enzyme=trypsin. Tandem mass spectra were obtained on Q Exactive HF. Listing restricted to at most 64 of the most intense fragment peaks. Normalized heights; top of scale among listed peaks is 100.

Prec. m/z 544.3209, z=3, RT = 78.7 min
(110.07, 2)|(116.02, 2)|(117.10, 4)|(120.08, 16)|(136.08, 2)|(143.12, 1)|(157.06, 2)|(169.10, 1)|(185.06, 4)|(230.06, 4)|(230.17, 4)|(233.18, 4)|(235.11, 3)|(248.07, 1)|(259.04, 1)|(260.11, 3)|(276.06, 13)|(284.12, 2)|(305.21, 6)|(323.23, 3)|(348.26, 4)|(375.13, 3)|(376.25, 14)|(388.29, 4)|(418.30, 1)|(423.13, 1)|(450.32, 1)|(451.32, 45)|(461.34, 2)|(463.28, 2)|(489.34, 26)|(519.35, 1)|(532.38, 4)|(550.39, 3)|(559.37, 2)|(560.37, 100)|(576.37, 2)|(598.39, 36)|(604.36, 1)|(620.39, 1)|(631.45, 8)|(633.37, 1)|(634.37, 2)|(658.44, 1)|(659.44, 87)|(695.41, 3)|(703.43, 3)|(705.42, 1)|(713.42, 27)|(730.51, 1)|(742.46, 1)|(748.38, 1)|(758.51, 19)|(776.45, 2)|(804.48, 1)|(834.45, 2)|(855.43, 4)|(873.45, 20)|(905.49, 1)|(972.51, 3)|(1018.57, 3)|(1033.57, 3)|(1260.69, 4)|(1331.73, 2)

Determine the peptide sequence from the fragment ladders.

From precursor m/z 544.3209 and charge 3+, the neutral mass comes to 1629.941 Da.

y ladder, read from the C-terminal end, beginning with water plus a proton (19.018):
y1 451.32: +432.30 = K(+304.21)
y2 598.39: +147.07 = F
y3 713.42: +115.03 = D
y4 873.45: +160.03 = C(+57.02)
y5 972.51: +99.06 = V
Subtracting the last y ion from MH+: 658.44 = a gap, not read here

Start at 1.007 (a proton) and follow the b series from the N-terminus:
b1 376.25: +375.24 = A with the terminal +304.21
b2 489.34: +113.09 = L/I
b3 560.37: +71.03 = A
b4 659.44: +99.07 = V
b5 758.51: +99.07 = V
b7 1033.57: +275.06 = possibly C(+57.02) + D (order not shown)
Difference between MH+ less water and the last b ion: 579.37 = possibly F + K(+304.21) (order not shown)

matched_peptide = [+304.2071]-ALAVVC[+57.0215]DFK[+304.2071]; calculated_mass = 1629.941 Da. These steps cannot tell L from I.

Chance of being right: 99%
Marked peaks: imm. F (120.08) | C[+57.0215]D-28 internal (248.07) | VC[+57.0215] internal (260.11) | C[+57.0215]D internal (276.06) | intact tag (305.21) | a(1) (348.26) | VC[+57.0215]D internal (375.13) | b(1) (376.25) | C[+57.0215]DF internal (423.13) | y(1) (451.32) | a(2) (461.34) | b(2) (489.34) | a(3) (532.38) | b(3) (560.37) | y(2) (598.39) | a(4) (631.45) | b(4) (659.44) | y(3)-18 (695.41) | y(3) (713.42) | a(5) (730.51) | b(5) (758.51) | y(4)-18 (855.43) | y(4) (873.45) | y(5) (972.51) | b(7) (1033.57)